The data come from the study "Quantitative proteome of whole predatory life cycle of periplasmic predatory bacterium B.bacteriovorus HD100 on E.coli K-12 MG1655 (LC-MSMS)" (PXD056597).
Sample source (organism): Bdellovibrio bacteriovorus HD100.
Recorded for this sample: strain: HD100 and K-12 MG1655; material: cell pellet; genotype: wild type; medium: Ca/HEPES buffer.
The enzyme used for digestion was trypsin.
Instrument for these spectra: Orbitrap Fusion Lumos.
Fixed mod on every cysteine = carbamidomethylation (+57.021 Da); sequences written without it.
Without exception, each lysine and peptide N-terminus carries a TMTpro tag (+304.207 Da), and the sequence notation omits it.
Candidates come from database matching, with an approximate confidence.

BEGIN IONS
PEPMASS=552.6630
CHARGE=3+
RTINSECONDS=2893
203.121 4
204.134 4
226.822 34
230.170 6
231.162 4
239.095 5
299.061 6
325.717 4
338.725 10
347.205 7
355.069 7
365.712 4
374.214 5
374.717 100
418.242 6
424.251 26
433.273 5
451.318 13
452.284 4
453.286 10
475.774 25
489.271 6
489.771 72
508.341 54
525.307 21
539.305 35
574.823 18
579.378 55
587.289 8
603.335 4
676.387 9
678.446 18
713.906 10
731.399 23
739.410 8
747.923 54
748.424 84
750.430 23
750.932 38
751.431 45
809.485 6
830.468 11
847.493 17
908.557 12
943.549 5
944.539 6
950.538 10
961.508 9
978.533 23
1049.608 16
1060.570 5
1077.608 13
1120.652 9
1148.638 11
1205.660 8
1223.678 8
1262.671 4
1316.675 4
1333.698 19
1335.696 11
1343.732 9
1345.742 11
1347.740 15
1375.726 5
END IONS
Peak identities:
231.162 b1++
365.712 b4-H2O++
374.717 b4++
424.251 b5++
451.318 y1+
489.771 b6++
508.341 y2+
539.305 b7++
574.823 b8++
579.378 y3+
603.335 b9++
678.446 y4+
731.399 b4-NH3+
748.424 b4+
809.485 y5+
830.468 b5-NH3+
847.493 b5+
908.557 y6+
950.538 a6+
961.508 b6-NH3+
978.533 b6+
1049.608 a7+
1060.570 b7-NH3+
1077.608 b7+
1120.652 a8+
1148.638 b8+
1205.660 b9+
Plausible peptides:
1. RATDVMVAGK - 99%
Molecular formula: C59[13C]14H128N16[15N]4O20S | Calculated monoisotopic mass: 1654.9686 Da | Mass error: -0.8 ppm | Explained intensity: 59% | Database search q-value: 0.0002 | From protein: Adenosylhomocysteinase (ahcY, Q6MNC0) | Stretches of unproven order: A2-D4